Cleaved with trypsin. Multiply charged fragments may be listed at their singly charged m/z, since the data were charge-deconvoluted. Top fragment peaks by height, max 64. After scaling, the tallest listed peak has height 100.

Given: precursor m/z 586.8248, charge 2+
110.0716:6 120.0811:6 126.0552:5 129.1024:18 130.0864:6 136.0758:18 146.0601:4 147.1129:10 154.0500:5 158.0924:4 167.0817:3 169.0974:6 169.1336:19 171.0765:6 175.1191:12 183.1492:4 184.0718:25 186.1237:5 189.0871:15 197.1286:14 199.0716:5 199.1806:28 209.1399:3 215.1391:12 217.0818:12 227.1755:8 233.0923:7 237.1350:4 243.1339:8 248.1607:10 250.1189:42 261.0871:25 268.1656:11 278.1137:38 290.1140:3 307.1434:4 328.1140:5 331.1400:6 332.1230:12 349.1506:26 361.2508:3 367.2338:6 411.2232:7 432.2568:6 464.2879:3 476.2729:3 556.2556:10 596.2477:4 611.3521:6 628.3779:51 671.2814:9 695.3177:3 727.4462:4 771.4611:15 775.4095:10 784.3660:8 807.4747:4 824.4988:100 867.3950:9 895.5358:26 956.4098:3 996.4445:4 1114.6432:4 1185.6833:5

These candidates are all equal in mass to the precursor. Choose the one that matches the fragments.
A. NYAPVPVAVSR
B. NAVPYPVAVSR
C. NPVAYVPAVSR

A

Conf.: confident
Identified fragments: 136.0758: imm. Y | 158.0924: y1-NH3+ | 169.0974: int(AP) | 169.1336: int(PV-CO) | 175.1191: y1+ | 197.1286: int(PV) | 250.1189: a2+ | 261.0871: b2-NH3+ | 268.1656: int(APV) | 278.1137: b2+ | 331.1400: b3-H2O+ | 332.1230: b3-NH3+ | 349.1506: b3+ | 367.2338: int(VPVA) | 432.2568: y4+ | 464.2879: int(PVPVA) | 611.3521: y6-NH3+ | 628.3779: y6+ | 727.4462: y7+ | 807.4747: y8-NH3+ | 824.4988: y8+ | 895.5358: y9+